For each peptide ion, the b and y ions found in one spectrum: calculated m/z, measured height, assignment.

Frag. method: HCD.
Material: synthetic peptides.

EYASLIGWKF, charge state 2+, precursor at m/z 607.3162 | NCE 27
	166.086/16.9 y1+
	293.113/24.6 b2+
	294.181/57.7 y2+
	325.687/0.8 y5++
	364.150/6.8 b3+
	382.229/2.1 y6++
	425.745/1.4 y7++
	451.182/3.3 b4+
	461.263/2.3 y8++
	480.261/12.8 y3+
	524.777/0.8 b9++
	537.282/100.0 y4+
	542.795/1.7 y9++
	564.266/5.2 b5+
	650.366/70.0 y5+
	677.350/3.0 b6+
	734.372/1.9 b7+
	763.450/25.9 y6+
	850.482/47.0 y7+
	920.451/2.0 b8+
	921.519/61.2 y8+
	1048.546/1.2 b9+
	1084.583/2.9 y9+

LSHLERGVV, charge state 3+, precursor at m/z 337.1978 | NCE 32
	118.086/26.3 y1+
	338.182/13.5 b3+
	368.709/4.5 b6++
	397.219/7.2 b7++
	405.235/31.2 y7++
	430.277/9.6 y4+
	448.751/14.2 y8++
	559.320/31.1 y5+
	672.404/100.0 y6+

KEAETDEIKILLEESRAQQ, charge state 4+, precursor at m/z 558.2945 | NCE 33
	147.076/100.0 y1+
	258.145/2.6 b2+
	275.135/1.4 y2+
	329.182/4.0 b3+
	346.172/1.6 y3+
	359.678/2.1 y6++
	458.225/10.4 b4+
	502.273/8.4 y4+
	522.764/5.6 b9++
	559.272/12.2 b5+
	579.306/63.1 b10++
	589.305/37.4 y5+
	593.825/1.7 y10++
	629.002/12.8 b16+++
	635.848/53.0 b11++
	652.681/6.3 b17+++
	658.344/6.7 y17+++
	674.299/13.1 b6+
	692.390/18.3 b12++
	695.367/14.1 b18+++
	718.348/34.5 y6+
	756.911/4.7 b13++
	803.342/13.0 b7+
	847.390/11.0 y7+
	916.426/28.4 b8+
	978.518/3.1 b17++
	1044.521/6.1 b9+
	1157.605/3.3 b10+

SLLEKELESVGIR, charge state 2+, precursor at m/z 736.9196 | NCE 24
	175.119/17.3 y1+
	201.123/39.6 b2+
	288.203/3.7 y2+
	314.207/35.6 b3+
	345.224/24.5 y3+
	443.250/35.6 b4+
	444.293/9.5 y4+
	515.798/31.0 y9++
	531.325/41.6 y5+
	571.345/7.3 b5+
	580.320/40.6 y10++
	593.322/0.7 b11++
	636.862/100.0 y11++
	660.367/36.6 y6+
	693.404/7.4 y12++
	700.388/31.2 b6+
	773.452/50.4 y7+
	813.472/17.4 b7+
	902.494/80.2 y8+
	942.514/18.3 b8+
	1029.546/2.8 b9+
	1030.589/47.6 y9+
	1128.615/6.5 b10+
	1159.632/27.6 y10+
	1185.636/3.0 b11+
	1272.716/11.7 y11+
	1298.720/4.8 b12+

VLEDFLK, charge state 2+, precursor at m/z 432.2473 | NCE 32
	147.113/31.9 y1+
	213.160/21.2 b2+
	260.197/34.3 y2+
	382.713/2.5 y6++
	407.265/30.6 y3+
	522.292/26.8 y4+
	651.335/100.0 y5+
	764.419/78.1 y6+

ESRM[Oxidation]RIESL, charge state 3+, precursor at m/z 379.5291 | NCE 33
	132.102/100.0 y1+
	219.134/18.5 y2+
	338.663/34.6 b5++
	395.205/19.4 b6++
	459.727/92.3 b7++
	503.243/20.4 b8++

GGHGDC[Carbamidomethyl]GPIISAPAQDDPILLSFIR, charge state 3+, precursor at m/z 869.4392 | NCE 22
	175.119/3.8 y1+
	288.203/2.2 y2+
	369.635/1.1 b8++
	424.158/1.2 b5+
	426.177/5.3 b9++
	435.271/4.1 y3+
	479.808/7.4 y8++
	482.719/13.7 b10++
	522.303/16.1 y4+
	526.235/7.1 b11++
	561.753/15.6 b12++
	610.280/4.0 b13++
	635.388/7.0 y5+
	641.210/1.5 b7+
	645.798/4.5 b14++
	658.864/3.8 y11++
	709.828/7.4 b15++
	742.909/100.0 y13++
	748.472/6.5 y6+
	767.341/5.8 b16++
	778.428/14.3 y14++
	821.944/6.5 y15++
	824.855/11.8 b17++
	851.346/10.4 b9+
	873.381/2.3 b18++
	878.486/6.2 y16++
	929.923/5.5 b19++
	958.608/14.8 y8+
	964.431/13.7 b10+
	986.465/3.9 b20++
	1043.007/6.0 b21++
	1051.463/5.8 b11+
	1073.635/7.1 y9+
	1086.523/1.7 b22++
	1122.500/38.5 b12+
	1188.662/10.3 y10+
	1290.590/2.2 b14+
	1316.721/7.8 y11+
	1387.758/2.8 y12+
	1484.811/27.4 y13+
	1642.880/2.1 y15+
	1648.702/1.4 b17+

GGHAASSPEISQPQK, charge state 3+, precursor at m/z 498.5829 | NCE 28
	147.113/11.2 y1+
	252.109/5.3 b3+
	275.171/2.5 y2+
	294.161/2.5 y5++
	323.146/11.0 b4+
	333.154/28.9 b8++
	350.703/11.6 y6++
	372.224/77.1 y3+
	394.183/17.8 b5+
	397.675/18.0 b9++
	454.217/9.3 b10++
	463.751/73.0 y8++
	481.215/12.1 b6+
	497.733/5.3 b11++
	500.283/8.8 y4+
	507.267/1.3 y9++
	561.762/1.3 b12++
	568.247/59.5 b7+
	587.315/100.0 y5+
	610.289/1.1 b13++
	665.300/1.6 b8+
	700.399/66.9 y6+
	718.860/1.5 y14++
	794.343/72.2 b9+
	829.441/18.0 y7+
	907.427/3.8 b10+
	926.494/5.9 y8+
	994.459/1.5 b11+
	1122.517/1.2 b12+